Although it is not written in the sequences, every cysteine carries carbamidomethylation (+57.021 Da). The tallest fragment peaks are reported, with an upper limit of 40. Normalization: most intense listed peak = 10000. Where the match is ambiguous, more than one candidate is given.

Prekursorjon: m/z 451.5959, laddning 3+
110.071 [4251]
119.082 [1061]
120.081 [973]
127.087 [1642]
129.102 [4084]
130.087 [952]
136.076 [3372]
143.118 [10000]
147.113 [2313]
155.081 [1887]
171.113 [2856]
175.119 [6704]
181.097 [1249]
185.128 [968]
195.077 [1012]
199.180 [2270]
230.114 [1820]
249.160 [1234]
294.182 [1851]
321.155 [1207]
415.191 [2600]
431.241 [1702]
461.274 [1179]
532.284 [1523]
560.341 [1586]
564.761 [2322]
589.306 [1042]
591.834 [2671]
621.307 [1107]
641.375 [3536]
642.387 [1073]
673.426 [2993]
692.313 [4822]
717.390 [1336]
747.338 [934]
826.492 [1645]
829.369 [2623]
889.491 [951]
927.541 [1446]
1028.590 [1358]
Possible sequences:
  GIGPTTGKPLHFK	0.99
Chemical formula: C63H101N17O16
Theoretical neutral mass: 1351.7612 Da
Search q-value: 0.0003
Source protein: Peptidyl-prolyl cis-trans isomerase D (PPID, P26882)
Residues: 57-69
Residues the ladder does not order: G1-I2, G3-P4, G7-K8, P9-L10
Peak labels: a2 (143.118); imm. H (110.071); y1-H2O (129.102); y5 (641.375); b2 (171.113); y11++ (591.834); y1 (147.113); y2 (294.182); y3 (431.241); y7 (826.492); y8 (927.541); y9 (1028.590); imm. F (120.081); y1-NH3 (130.087)

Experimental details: In terms of species, the sample is from Bos taurus. The sample: strain: Holstein; material: rumen epithelium. Cleaved with trypsin. Peptides were fragmented with HCD and the spectra were recorded on Q Exactive HF.